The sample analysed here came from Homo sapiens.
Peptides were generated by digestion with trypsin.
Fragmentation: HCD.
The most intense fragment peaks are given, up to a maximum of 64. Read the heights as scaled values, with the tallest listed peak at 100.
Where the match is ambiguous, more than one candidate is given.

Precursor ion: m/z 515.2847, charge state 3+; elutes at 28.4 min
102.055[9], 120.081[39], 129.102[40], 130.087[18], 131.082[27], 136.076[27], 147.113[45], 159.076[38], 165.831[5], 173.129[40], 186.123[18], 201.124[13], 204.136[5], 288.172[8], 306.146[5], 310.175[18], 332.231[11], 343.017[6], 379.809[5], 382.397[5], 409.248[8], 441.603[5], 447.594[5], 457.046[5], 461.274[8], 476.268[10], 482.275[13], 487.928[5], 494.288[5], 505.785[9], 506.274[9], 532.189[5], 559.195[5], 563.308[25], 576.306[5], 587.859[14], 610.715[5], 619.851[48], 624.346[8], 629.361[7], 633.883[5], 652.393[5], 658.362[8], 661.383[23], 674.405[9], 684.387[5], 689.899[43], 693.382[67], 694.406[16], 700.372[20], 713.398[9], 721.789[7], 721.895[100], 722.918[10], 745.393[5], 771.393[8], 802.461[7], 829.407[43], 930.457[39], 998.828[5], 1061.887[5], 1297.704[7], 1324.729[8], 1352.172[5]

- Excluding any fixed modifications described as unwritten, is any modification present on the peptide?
  Yes - oxidation on M8.

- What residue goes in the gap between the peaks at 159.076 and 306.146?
  Gap: 147.070 | Match: phenylalanine (F) | Residue mass: 147.068

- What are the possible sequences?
  TGFIRVVM[Oxidation]YEGKK
Confidence: very high

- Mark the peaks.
  721.895	y12++
693.382	y11++
619.851	y10++
147.113	y1
689.899	y12-CH4SO++
129.102	y1-H2O
120.081	F immonium
159.076	b2
136.076	Y immonium
131.082	a2
563.308	y9++
661.383	y11-CH4SO++
186.123	internal-GK
130.087	y1-NH3
332.231	y3
674.405	b6
102.055	E immonium
624.346	y5
288.172	b5++
461.274	y4
306.146	b3
684.387	y11-H2O++

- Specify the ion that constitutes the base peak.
  Assignment for m/z 721.895: y12++, i.e. the last 12 residues (GFIRVVMYEGKK), charge 2+.

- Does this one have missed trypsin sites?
  After R5 and K12; 2 in total.